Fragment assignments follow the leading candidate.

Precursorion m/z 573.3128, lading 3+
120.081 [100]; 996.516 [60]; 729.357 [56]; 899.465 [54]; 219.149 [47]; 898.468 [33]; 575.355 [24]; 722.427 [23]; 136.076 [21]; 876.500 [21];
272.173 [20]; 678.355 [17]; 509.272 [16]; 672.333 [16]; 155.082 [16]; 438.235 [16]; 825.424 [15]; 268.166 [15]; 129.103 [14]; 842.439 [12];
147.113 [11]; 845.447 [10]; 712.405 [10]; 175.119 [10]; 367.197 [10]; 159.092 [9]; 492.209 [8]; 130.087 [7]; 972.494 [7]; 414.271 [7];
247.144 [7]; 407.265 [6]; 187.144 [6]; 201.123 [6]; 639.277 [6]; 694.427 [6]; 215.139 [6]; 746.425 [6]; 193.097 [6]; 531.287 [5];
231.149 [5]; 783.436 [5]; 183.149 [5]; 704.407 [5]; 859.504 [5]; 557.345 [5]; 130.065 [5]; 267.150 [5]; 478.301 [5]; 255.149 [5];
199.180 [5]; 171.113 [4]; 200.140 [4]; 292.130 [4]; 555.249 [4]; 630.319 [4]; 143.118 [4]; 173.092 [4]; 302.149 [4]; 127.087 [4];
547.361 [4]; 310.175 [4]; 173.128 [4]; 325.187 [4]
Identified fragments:
mz,ion
147.113,y1 +K
310.175,y2 +Y
367.197,y3 +G
438.235,y4 +A
509.272,y5 +A
672.333,y6 +Y
729.357,y7 +G
842.439,y8 +L
899.465,y9 +G
996.516,y10 +P
575.355,b5
722.427,b6 +F
876.500,b8 +PG
129.103,y1-H2O
130.087,y1-NH3
825.424,y8-NH3
557.345,b5-H2O
704.407,b6-H2O
547.361,a5
694.427,a6
127.087,internal-PG-CO
143.118,internal-GL-CO
155.082,internal-PG
171.113,internal-GL
173.128,internal-SL-CO
201.123,internal-SL
219.149,internal-FV-CO
247.144,internal-FV
268.166,internal-PGL
292.130,internal-GYA
302.149,internal-FPG
325.187,internal-PGLG
120.081,imm(F)
136.076,imm(Y)
Proposed sequence: KFVSLFPGLGYAAGYK (very high)
Molecular formula: C85H124N18O20
Calculated mass: 1716.9239 Da
Precursor error: -4.3 ppm
Bonds covered: 11 of 15
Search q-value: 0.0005
Protein's organism: Sordaria macrospora
Observed mass: 1716.917 Da
Order taken from the database: K1-L5

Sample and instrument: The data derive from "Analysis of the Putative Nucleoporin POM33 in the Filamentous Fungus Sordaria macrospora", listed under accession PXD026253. The sample was sourced from Sordaria macrospora. Sample details: material: mycelium; medium: biomalt maize medium (BMM), liquid; time: 3 days growth; extract: anti-TagRFP-T pulldown, in-gel tryptic digest. Proteins were proteolysed with trypsin. Measured on Q Exactive HF. The peak lists were processed by MaxQuant, which moves fragments of known charge to their 1+ m/z.